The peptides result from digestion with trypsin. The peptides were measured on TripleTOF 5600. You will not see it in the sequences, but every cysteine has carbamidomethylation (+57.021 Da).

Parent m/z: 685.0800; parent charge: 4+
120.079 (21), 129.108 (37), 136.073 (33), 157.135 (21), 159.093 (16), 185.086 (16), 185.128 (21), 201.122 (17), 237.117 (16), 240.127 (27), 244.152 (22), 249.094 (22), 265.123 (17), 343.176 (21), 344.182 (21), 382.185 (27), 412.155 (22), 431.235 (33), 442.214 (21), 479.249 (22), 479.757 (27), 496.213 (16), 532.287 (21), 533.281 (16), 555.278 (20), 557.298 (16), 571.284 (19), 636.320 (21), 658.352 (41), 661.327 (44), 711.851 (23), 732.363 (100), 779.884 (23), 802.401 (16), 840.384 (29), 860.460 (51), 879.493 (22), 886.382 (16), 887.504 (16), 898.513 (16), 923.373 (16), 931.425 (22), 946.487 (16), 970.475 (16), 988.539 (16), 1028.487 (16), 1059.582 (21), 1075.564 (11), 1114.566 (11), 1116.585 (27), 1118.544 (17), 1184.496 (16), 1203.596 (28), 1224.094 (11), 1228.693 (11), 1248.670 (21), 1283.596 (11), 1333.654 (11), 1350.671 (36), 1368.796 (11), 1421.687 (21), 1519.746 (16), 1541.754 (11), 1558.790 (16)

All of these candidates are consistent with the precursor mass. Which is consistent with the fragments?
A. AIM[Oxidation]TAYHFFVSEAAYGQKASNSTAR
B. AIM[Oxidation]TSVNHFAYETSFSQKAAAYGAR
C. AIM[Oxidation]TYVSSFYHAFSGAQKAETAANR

C (AIM[Oxidation]TYVSSFYHAFSGAQKAETAANR). The b and y ions that match come to 3 for A, 3 for B and 13 for C.

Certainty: 99%
Fragment ions:
ion	m/z
y7	732.363
y8	860.460
y6	661.327
y13	1350.671
imm. Y	136.073
y4	431.235
y12	1203.596
y11	1116.585
y15++	779.884
int. M[Oxidation]TY	412.155
imm. F	120.079
a2	157.135
b2	185.128
y3-NH3	343.176
y5	532.287
y14	1421.687
y15	1558.790
y24++	1333.654
y15-NH3	1541.754